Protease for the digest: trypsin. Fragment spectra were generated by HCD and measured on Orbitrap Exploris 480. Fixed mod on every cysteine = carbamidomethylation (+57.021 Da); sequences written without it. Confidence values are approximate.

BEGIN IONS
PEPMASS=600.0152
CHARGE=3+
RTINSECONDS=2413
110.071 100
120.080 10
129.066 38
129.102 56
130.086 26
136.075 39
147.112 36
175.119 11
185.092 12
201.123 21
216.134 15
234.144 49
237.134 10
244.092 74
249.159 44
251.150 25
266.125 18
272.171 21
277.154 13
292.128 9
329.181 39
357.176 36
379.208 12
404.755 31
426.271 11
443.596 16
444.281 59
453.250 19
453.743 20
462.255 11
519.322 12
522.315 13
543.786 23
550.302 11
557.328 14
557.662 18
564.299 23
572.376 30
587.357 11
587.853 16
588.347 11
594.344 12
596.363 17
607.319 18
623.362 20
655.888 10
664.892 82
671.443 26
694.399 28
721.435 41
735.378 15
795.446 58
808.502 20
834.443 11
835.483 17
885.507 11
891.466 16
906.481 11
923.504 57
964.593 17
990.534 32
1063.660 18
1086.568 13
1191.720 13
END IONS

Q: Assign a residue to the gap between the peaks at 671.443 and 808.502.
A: With a residue mass of 137.059, histidine (H) matches the gap of 137.059.

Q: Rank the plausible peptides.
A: GADILHQVGVHVKPISK (prob. 99%)

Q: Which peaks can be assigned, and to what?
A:
imm(H): 110.071
b2: 129.066
y1-H2O: 129.102
y1-NH3: 130.086
y1: 147.112
int IS: 201.123
y2-H2O: 216.134
y2: 234.144
int VH: 237.134
b3: 244.092
int LH: 251.150
int HQ: 266.125
a4: 329.181
b4: 357.176
int LHQ: 379.208
y7^2+: 404.755
y4-H2O: 426.271
y4: 444.281
y15^3+: 557.328
y15^3+ isotope: 557.662
b11^2+: 564.299
y5: 572.376
y11-H2O^2+: 587.357
y11-NH3^2+: 587.853
prec-NH3^3+: 594.344
y11^2+: 596.363
b6: 607.319
y12-H2O^2+: 655.888
y12^2+: 664.892
y6: 671.443
y13^2+: 721.435
b7: 735.378
y7: 808.502
b8: 834.443
y15^2+: 835.483
b9: 891.466
y9: 964.593
b10: 990.534
y10: 1063.660
y11: 1191.720